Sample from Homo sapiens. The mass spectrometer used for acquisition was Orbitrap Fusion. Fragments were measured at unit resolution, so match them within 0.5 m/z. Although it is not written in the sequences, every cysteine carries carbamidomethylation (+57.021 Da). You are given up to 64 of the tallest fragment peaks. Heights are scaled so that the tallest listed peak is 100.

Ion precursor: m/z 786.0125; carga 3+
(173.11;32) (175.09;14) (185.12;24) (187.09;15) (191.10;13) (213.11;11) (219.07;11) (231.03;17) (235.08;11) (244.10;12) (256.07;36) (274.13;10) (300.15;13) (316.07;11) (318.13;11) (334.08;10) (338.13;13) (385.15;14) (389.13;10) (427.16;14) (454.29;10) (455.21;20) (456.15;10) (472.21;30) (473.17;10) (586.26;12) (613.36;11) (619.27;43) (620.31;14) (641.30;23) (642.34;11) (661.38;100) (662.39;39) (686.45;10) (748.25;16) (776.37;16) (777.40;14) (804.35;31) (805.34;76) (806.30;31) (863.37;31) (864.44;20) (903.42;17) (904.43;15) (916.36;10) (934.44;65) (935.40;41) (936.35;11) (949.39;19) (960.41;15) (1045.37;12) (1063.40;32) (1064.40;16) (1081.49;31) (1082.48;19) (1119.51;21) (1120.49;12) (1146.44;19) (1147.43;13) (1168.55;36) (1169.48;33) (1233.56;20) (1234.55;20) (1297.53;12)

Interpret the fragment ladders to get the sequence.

The precursor at m/z 786.0125, charge 3+, has a neutral mass of 2355.016 Da.

y series, C-terminal end first, starting from the mass of water plus a proton (19.018):
y ion 185.12: +166.10 = unidentified residues
y ion 256.07: +70.95 = A
y ion 385.15: +129.08 = E
y ion 472.21: +87.06 = S
y ion 619.27: +147.06 = F
y ion 748.25: +128.98 = E
y ion 805.34: +57.09 = G
y ion 934.44: +129.10 = E
y ion 1063.40: +128.96 = E
From the final y ion to the full peptide (MH+): 1292.62 = unidentified residues

b-ion ladder, read starting at the N-terminus, from a single proton (1.007):
b2 219.07: +218.06 = a gap that fits A + F, or A + M(+15.99), or M + S (order open)
b3 318.13: +99.06 = V
b4 455.21: +137.08 = H
b5 641.30: +186.09 = W
b6 804.35: +163.05 = Y
b7 903.42: +99.07 = V
b8 960.41: +56.99 = G
b ion 1146.44: +186.03 = a gap that fits W, or A + D, or E + G, or S + V (order open)

b 1146.44 plus y 1063.40 differs from the neutral mass plus two protons by 147.19 = possibly F, or M(+15.99)

Result: [218.06 Da]VHWYVG[186.03 Da][147.19 Da]EEGEFSEA[166.10 Da], incomplete where a mass is shown.

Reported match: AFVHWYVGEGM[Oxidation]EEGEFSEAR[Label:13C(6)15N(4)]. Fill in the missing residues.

218.06 Da is AF, whose residues add up to 218.106.
186.03 Da is EG, whose residues add up to 186.064.
147.19 Da is M[Oxidation], whose residues add up to 147.035.
166.10 Da is R[Label:13C(6)15N(4)], whose residues add up to 166.109.
The peptide's calculated mass is 2355.014 Da.

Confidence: almost certain
Peak identities: 185.12 [y1], 256.07 [y2], 385.15 [y3], 472.21 [y4], 619.27 [y5], 748.25 [y6], 805.34 [y7], 934.44 [y8], 1063.40 [y9], 219.07 [b2], 318.13 [b3], 455.21 [b4], 641.30 [b5], 804.35 [b6], 903.42 [b7], 960.41 [b8], 1146.44 [b10], 916.36 [y8-H2O], 1045.37 [y9-H2O], 300.15 [b3-H2O], 191.10 [a2], 776.37 [b13++ or a6], 473.17 [y4 isotope], 620.31 [y5 isotope], 642.34 [b5 isotope], 806.30 [y7 isotope], 935.40 [y8 isotope], 1064.40 [y9 isotope], 1147.43 [b10 isotope]